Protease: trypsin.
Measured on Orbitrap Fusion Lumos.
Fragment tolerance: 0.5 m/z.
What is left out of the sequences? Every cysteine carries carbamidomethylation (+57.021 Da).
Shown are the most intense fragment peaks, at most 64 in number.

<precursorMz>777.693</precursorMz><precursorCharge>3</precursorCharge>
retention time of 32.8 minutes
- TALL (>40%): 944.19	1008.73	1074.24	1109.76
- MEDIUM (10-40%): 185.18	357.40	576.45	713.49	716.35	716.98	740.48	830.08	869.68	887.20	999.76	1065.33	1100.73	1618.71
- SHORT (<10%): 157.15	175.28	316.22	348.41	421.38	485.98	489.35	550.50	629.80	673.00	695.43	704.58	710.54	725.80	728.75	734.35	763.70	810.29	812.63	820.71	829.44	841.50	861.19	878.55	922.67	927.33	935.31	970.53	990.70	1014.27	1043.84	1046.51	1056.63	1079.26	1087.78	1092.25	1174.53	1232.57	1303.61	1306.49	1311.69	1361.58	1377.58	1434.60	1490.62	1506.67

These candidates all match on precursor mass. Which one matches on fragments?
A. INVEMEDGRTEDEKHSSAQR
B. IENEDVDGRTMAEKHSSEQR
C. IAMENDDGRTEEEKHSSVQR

The answer is IAMENDDGRTEEEKHSSVQR, option C. Matching the b and y ions to the spectrum gives 5 for A, 6 for B and 25 for C.

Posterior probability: 0.99
Peak labels:
175.28: y1+
489.35: y4+
576.45: y5+
713.49: y6+
357.40: y6++
841.50: y7+
421.38: y7++
970.53: y8+
485.98: y8++
550.50: y9++
829.44: y14++
887.20: y15++
944.19: y16++
1008.73: y17++
1074.24: y18++
716.35: y18+++
1109.76: y19++
740.48: y19+++
185.18: b2+
316.22: b3+
1232.57: b11+
1361.58: b12+
1490.62: b13+
1618.71: b14+
1079.26: b19++
695.43: y6-H2O+
1311.69: y11-H2O+
999.76: y17-H2O++
1100.73: y19-H2O++
869.68: b15-H2O++
1065.33: y18-H2O++ or y18-NH3++